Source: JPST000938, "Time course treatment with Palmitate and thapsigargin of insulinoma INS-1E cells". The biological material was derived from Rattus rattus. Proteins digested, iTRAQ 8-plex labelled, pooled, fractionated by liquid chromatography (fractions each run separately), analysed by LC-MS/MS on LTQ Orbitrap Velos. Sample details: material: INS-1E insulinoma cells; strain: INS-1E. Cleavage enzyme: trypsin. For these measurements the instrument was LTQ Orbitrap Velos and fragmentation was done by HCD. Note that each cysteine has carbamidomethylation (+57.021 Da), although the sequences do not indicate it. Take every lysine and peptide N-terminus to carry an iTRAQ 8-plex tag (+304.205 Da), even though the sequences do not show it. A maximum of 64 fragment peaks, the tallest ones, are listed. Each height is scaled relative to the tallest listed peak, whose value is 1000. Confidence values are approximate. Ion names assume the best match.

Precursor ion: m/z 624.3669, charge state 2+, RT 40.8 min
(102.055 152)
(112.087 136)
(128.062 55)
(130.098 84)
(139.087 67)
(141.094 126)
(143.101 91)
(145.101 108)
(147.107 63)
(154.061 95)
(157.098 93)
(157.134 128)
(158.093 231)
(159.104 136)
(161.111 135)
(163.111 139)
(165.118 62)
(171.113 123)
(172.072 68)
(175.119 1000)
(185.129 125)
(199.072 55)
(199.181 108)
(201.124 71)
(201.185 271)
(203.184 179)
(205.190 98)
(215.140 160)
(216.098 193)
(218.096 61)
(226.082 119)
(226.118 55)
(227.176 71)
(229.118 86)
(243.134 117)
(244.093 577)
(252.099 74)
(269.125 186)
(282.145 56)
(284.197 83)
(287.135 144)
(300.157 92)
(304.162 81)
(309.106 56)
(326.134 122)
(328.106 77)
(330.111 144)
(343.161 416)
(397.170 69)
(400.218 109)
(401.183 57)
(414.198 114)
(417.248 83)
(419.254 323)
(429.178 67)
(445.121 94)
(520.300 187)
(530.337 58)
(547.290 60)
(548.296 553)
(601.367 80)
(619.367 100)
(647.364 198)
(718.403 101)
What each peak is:
  102.055 imm. E
  112.087 imm. R-NH3
  158.093 y1-NH3
  175.119 y1
  282.145 internal EVA-H2O
  284.197 internal VAL
  287.135 y2-NH3
  300.157 internal EVA
  304.162 y2
  400.218 y3-NH3
  417.248 y3
  419.254 b1
  520.300 a2
  530.337 y4
  548.296 b2
  601.367 y5
  619.367 a3
  647.364 b3
  718.403 b4
Candidate: NEVALLER (prob. 99%)
Chemical formula: C47[13C]7H94N15[15N]O17 | Mass error: +0.4 ppm | Cleavages seen: 7 of 7 | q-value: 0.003 | Measured neutral mass: 1246.719 Da | Stretches of unproven order: none